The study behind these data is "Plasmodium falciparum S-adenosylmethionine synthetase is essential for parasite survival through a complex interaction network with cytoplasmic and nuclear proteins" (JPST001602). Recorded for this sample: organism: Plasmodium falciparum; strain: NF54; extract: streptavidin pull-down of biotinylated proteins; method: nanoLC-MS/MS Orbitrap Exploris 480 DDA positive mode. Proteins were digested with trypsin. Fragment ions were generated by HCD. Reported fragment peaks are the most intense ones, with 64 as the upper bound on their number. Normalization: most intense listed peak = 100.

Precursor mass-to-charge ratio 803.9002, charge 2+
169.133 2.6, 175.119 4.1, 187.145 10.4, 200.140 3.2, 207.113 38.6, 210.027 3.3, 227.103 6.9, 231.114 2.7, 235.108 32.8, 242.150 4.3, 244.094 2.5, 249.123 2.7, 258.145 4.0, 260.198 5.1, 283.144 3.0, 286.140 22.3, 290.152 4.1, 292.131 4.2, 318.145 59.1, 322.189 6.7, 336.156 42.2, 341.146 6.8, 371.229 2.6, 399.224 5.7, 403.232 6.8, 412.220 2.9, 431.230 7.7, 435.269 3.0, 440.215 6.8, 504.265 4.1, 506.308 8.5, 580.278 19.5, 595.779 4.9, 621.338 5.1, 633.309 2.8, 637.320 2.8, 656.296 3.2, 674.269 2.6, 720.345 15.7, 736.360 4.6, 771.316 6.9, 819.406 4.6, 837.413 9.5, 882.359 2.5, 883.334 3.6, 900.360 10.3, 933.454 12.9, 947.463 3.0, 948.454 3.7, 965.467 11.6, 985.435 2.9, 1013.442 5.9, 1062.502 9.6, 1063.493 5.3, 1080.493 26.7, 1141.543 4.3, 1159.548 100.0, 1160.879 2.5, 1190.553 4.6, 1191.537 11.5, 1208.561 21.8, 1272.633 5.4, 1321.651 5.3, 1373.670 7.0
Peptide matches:
1) GDIIQDQTDDAIFR, strong
Mods: none
Elemental formula: C68H107N19O26
Theoretical neutral mass: 1605.7635 Da
Precursor mass error: +13.9 ppm
Intensity explained: 28%
Backbone bonds with an ion: 11 of 13
Matched peaks: y9 at 1080.49; b3 at 286.14; y10 at 1208.56; y8 at 965.47; y10-NH3 at 1191.54; y9-H2O at 1062.50; y7 at 837.41; y4 at 506.31; y2 at 322.19; b4 at 399.22; y11 at 1321.65; y5 at 621.34; y10-H2O 2+ at 595.78; y7-H2O at 819.41; y6 at 736.36; y10-H2O at 1190.55; y1 at 175.12; a3 at 258.15; y8-NH3 at 948.45; y3 at 435.27; y8-H2O at 947.46; a4 at 371.23